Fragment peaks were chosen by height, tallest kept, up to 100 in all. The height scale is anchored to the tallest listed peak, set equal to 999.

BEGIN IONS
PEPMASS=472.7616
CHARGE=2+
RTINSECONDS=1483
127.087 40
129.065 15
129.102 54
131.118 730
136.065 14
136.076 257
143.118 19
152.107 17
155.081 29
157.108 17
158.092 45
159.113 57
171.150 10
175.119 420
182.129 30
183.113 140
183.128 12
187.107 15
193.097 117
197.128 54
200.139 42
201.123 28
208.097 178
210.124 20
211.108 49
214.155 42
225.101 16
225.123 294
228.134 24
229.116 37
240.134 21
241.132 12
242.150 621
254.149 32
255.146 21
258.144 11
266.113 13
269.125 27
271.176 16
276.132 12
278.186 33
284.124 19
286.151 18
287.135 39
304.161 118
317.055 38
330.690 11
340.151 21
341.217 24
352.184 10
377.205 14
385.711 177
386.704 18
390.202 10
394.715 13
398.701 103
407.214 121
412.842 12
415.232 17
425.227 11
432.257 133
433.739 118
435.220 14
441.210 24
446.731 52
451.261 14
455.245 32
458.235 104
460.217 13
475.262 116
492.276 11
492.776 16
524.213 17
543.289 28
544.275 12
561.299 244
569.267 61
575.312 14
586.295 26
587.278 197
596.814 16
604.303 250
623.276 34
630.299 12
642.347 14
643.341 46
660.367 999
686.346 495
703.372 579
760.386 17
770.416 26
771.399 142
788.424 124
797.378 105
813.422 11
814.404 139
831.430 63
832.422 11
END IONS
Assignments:
175.119: y1
304.161: y2
475.262: y3
604.303: y4
703.372: y5
831.430: y6
242.150: b2
341.217: b3
157.108: y1-H2O
158.092: y1-NH3
286.151: y2-H2O
287.135: y2-NH3
458.235: y3-NH3
586.295: y4-H2O
587.278: y4-NH3
686.346: y5-NH3
813.422: y6-H2O
814.404: y6-NH3
407.214: y6-H2O++
225.123: b2-NH3
214.155: a2
200.139: int QV-CO
201.123: int VE-CO
211.108: int VE-H2O
228.134: int QV
229.116: int VE
Candidate sequences:
1. LQVEK(carb)ER 0.85
2. anything else 0.15
Monoisotopic mass: 943.5087 Da
Precursor error: -0.0 ppm
Explained intensity: 45%
Bonds covered: 6 of 6
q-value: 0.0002
Residues the ladder does not order: none

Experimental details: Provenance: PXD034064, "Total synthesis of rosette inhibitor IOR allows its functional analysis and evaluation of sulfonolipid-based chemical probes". Peptides were produced with trypsin as the protease.